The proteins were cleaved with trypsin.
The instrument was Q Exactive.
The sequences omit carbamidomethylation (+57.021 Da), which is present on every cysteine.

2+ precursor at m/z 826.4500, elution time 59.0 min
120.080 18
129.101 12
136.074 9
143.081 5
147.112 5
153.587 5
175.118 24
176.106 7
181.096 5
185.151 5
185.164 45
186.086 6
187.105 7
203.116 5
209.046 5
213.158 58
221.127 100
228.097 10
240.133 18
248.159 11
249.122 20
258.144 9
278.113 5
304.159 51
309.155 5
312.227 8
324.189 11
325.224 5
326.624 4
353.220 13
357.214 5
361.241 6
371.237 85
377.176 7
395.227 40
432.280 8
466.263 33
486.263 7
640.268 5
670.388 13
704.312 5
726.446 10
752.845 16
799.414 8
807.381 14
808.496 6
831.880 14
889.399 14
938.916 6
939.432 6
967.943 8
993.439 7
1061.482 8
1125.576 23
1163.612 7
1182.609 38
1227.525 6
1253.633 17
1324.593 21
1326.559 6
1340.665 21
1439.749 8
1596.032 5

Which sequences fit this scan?
VLVSAGPTQEALDPVR
Confidence: very high
Alternatives: none close

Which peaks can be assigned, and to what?
y1 175.118 | y3 371.237 | y4 486.263 | y6 670.388 | y7 799.414 | y10 1125.576 | y11 1182.609 | y12 1253.633 | y13 1340.665 | y14 1439.749 | b2 213.158 | b3 312.227 | a2 185.164 | int. VSA-H2O 240.133 | int. VSA 258.144

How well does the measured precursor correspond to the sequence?
By calculation the m/z is 826.4543, which means an error of -5.2 ppm.

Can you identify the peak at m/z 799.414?
m/z 799.414 is labelled y7, which refers to the last 7 residues (EALDPVR), charge 1+.

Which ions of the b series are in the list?
b2 and b3.